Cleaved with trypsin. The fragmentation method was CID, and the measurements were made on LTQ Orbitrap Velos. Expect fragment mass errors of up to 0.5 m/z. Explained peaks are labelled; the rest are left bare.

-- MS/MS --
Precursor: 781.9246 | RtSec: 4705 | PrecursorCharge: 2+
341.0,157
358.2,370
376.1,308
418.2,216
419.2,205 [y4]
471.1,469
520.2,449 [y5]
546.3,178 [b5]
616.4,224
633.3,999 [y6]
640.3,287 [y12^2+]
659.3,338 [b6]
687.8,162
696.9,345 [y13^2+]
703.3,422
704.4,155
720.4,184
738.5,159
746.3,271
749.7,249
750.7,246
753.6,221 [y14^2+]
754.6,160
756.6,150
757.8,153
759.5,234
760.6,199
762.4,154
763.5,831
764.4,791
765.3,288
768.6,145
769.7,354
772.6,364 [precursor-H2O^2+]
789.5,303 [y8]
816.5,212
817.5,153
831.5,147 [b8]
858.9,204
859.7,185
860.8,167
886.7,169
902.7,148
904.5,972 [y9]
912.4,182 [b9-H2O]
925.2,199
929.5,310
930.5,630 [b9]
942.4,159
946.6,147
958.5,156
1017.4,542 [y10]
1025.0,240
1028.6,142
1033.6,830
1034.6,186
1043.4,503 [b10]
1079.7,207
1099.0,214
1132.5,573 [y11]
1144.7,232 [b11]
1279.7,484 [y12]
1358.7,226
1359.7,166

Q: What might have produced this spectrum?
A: GLLFDLDGVLTNSAK (very high)

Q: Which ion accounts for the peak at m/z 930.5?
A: m/z 930.5 is labelled b9, which refers to the first 9 residues (GLLFDLDGV), charge 1+.

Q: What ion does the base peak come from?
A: Ion y6 is the peak at m/z 633.3: the last 6 residues (LTNSAK), charge 1+.

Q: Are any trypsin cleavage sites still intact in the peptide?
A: None were missed.

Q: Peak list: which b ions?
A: b5, b6, b8, b9, b10 and b11.